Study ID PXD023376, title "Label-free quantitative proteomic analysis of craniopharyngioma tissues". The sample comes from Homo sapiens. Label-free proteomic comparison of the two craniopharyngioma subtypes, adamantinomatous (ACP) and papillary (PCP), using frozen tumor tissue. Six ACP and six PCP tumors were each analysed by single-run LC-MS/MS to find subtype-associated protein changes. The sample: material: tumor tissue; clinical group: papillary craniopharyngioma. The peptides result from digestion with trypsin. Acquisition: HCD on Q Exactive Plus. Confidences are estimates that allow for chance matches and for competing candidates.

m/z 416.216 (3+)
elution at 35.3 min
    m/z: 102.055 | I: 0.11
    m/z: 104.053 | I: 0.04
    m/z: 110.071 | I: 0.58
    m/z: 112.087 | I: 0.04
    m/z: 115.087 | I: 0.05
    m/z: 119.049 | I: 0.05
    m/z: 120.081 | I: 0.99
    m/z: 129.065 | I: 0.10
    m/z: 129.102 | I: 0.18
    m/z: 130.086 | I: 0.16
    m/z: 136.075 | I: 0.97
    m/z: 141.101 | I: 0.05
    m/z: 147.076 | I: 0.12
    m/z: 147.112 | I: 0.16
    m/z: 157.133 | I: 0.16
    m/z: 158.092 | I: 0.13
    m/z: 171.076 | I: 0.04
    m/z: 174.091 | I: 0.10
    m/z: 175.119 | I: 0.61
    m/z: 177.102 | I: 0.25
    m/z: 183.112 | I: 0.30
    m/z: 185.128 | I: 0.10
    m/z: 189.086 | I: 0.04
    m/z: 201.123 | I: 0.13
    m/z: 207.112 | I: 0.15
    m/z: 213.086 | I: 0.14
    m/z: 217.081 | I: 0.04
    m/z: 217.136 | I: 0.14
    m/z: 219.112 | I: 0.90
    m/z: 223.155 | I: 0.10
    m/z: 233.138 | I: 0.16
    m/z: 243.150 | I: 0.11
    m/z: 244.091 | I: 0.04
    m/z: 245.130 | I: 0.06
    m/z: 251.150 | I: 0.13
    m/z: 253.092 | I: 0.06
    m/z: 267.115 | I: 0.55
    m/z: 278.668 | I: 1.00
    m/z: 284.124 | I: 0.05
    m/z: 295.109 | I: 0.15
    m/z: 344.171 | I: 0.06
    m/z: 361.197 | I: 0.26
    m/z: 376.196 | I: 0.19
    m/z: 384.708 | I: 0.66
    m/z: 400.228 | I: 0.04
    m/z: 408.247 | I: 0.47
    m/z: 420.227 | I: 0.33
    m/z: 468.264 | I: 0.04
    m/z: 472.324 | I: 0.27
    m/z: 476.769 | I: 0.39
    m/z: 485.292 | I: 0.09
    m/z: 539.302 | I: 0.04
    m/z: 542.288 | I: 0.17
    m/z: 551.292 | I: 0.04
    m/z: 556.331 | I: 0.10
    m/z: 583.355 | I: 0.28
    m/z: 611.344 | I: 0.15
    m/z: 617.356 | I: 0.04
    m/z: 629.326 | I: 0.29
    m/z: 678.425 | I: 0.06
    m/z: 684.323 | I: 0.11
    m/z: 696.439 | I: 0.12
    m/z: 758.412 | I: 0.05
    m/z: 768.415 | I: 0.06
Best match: YMLAPDAPGRR
Match probability: 0.99
PTMs: none; Intensity explained: 47%; Bond coverage: 7 of 10; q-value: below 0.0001; Organism: Homo sapiens; Precursor neutral mass: 1245.626 Da; Residues whose order the peaks leave open: P5-D6, P8-R10
Identified fragments:
    m/z: 102.055 | I: 0.11 [?]
    m/z: 104.053 | I: 0.04 [immonium M]
    m/z: 110.071 | I: 0.58 [?]
    m/z: 112.087 | I: 0.04 [immonium R-NH3]
    m/z: 115.087 | I: 0.05 [?]
    m/z: 119.049 | I: 0.05 [?]
    m/z: 120.081 | I: 0.99 [?]
    m/z: 129.065 | I: 0.10 [?]
    m/z: 129.102 | I: 0.18 [?]
    m/z: 130.086 | I: 0.16 [?]
    m/z: 136.075 | I: 0.97 [immonium Y]
    m/z: 141.101 | I: 0.05 [?]
    m/z: 147.076 | I: 0.12 [?]
    m/z: 147.112 | I: 0.16 [?]
    m/z: 157.133 | I: 0.16 [LA-CO internal]
    m/z: 158.092 | I: 0.13 [y1-NH3+]
    m/z: 171.076 | I: 0.04 [?]
    m/z: 174.091 | I: 0.10 [?]
    m/z: 175.119 | I: 0.61 [y1+]
    m/z: 177.102 | I: 0.25 [?]
    m/z: 183.112 | I: 0.30 [?]
    m/z: 185.128 | I: 0.10 [LA internal]
    m/z: 189.086 | I: 0.04 [?]
    m/z: 201.123 | I: 0.13 [?]
    m/z: 207.112 | I: 0.15 [?]
    m/z: 213.086 | I: 0.14 [PD internal]
    m/z: 217.081 | I: 0.04 [?]
    m/z: 217.136 | I: 0.14 [ML-CO internal]
    m/z: 219.112 | I: 0.90 [?]
    m/z: 223.155 | I: 0.10 [?]
    m/z: 233.138 | I: 0.16 [?]
    m/z: 243.150 | I: 0.11 [y4++]
    m/z: 244.091 | I: 0.04 [?]
    m/z: 245.130 | I: 0.06 [ML internal]
    m/z: 251.150 | I: 0.13 [?]
    m/z: 253.092 | I: 0.06 [?]
    m/z: 267.115 | I: 0.55 [a2+]
    m/z: 278.668 | I: 1.00 [y5++]
    m/z: 284.124 | I: 0.05 [APD internal]
    m/z: 295.109 | I: 0.15 [b2+]
    m/z: 344.171 | I: 0.06 [?]
    m/z: 361.197 | I: 0.26 [?]
    m/z: 376.196 | I: 0.19 [y7-NH3++]
    m/z: 384.708 | I: 0.66 [y7++]
    m/z: 400.228 | I: 0.04 [?]
    m/z: 408.247 | I: 0.47 [?]
    m/z: 420.227 | I: 0.33 [y8++]
    m/z: 468.264 | I: 0.04 [y4-NH3+]
    m/z: 472.324 | I: 0.27 [?]
    m/z: 476.769 | I: 0.39 [y9++]
    m/z: 485.292 | I: 0.09 [y4+]
    m/z: 539.302 | I: 0.04 [y5-NH3+]
    m/z: 542.288 | I: 0.17 [y10++]
    m/z: 551.292 | I: 0.04 [?]
    m/z: 556.331 | I: 0.10 [y5+]
    m/z: 583.355 | I: 0.28 [?]
    m/z: 611.344 | I: 0.15 [?]
    m/z: 617.356 | I: 0.04 [?]
    m/z: 629.326 | I: 0.29 [?]
    m/z: 678.425 | I: 0.06 [?]
    m/z: 684.323 | I: 0.11 [?]
    m/z: 696.439 | I: 0.12 [?]
    m/z: 758.412 | I: 0.05 [?]
    m/z: 768.415 | I: 0.06 [y7+]